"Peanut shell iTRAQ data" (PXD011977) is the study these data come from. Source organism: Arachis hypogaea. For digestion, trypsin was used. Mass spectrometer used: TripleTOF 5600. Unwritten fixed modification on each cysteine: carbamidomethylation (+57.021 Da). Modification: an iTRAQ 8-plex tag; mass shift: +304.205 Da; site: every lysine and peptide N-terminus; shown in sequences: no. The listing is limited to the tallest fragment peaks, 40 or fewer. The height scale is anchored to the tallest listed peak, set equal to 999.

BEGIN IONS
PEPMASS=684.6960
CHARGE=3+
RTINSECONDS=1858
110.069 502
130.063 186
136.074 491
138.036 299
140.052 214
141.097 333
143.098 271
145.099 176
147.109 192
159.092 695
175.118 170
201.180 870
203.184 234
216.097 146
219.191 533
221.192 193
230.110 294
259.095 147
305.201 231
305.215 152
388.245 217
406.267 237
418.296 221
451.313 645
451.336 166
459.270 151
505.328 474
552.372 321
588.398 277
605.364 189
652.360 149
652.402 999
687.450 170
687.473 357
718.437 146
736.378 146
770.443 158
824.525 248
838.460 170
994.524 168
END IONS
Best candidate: TVFWSSAAQSMTK
Probability: 99%
Modified residues: only the fixed ones; Error: -15.1 ppm; Share of listed intensity explained: 34%; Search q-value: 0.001; Neutral mass: 2051.066 Da; Cleavage: one end was not made by the enzyme; Order not fixed by the main ion series: S5-Q9, S10-M11
Peak labels: 159.09: Imm-W; 305.22: cleaved tag; 406.27: b1; 451.31: y1; 505.33: b2; 552.37: y2; 652.40: b3; 770.44: y4; 838.46: b4; 994.52: b6-H2O